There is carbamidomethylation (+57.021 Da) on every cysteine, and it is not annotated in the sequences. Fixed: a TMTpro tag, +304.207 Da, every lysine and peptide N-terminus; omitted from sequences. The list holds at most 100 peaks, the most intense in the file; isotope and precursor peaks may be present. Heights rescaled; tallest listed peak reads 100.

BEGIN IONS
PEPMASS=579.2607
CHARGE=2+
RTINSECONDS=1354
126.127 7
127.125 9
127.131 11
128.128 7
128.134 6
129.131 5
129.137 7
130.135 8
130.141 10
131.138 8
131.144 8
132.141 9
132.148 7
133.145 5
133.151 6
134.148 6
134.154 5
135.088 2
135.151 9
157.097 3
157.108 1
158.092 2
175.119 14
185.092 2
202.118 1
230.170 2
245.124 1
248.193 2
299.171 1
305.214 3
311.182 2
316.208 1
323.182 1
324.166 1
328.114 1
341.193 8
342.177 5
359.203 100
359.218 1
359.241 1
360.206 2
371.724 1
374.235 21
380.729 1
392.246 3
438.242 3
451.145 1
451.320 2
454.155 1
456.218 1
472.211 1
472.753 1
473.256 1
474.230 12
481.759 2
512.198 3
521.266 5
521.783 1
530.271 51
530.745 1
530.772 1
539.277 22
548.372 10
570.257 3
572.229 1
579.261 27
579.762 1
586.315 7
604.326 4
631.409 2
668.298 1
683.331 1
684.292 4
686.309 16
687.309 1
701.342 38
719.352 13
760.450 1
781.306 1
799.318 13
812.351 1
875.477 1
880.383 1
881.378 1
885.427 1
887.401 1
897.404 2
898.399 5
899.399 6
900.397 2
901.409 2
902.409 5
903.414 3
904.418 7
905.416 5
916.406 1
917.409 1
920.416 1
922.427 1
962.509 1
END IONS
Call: S(+79.97)PDDPSR - 98%
Elemental formula: C38[13C]7H74N11[15N]2O20P; Calculated mass: 1156.5086 Da; Explained intensity: 74%; Protein's organism: Homo sapiens; Precursor neutral mass: 1156.507 Da; Order not fixed by the main ion series: P2-D3, P5-S6
Ion assignments: y3 359.203; prec-H3PO4^2 530.271; b4-H3PO4 701.342; prec^2 579.261; y6 686.309; y1 175.119; b4 799.318; y4 474.230; reporter ion 127.131; reporter ion 130.141; reporter ion 135.151; reporter ion 132.141; reporter ion 127.125; reporter ion 131.138; reporter ion 131.144; reporter ion 130.135; y3-H2O 341.193; reporter ion 128.128; reporter ion 132.148; reporter ion 129.137; b3-H3PO4 586.315; reporter ion 126.127; reporter ion 134.148; reporter ion 133.151; reporter ion 128.134; y3-NH3 342.177; reporter ion 129.131; reporter ion 133.145; reporter ion 134.154; b3 684.292; tag ion 305.214; int. PDDPS 512.198; prec-H2O^2 570.257; int. PS-CO 157.097; int. PS 185.092; y1-NH3 158.092; y3 13C 360.206; int. PDD 328.114; b1 472.211; y2-NH3 245.124; y4-H2O 456.218; b4-H2O 781.306; y5-NH3 572.229; prec^2 13C 579.762; b6-H3PO4 885.427; prec-H3PO4^2 13C 530.772; y1-H2O 157.108; y6-H2O 668.298; y6 13C 687.309

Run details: The biological source of the sample is Homo sapiens. Recorded for this sample: run type: fraction series; extract: Fe-NTA phosphopeptide enrichment; fraction: 17. Proteins were cut into peptides with trypsin. The spectra come from Orbitrap Ascend, and fragmentation was by HCD.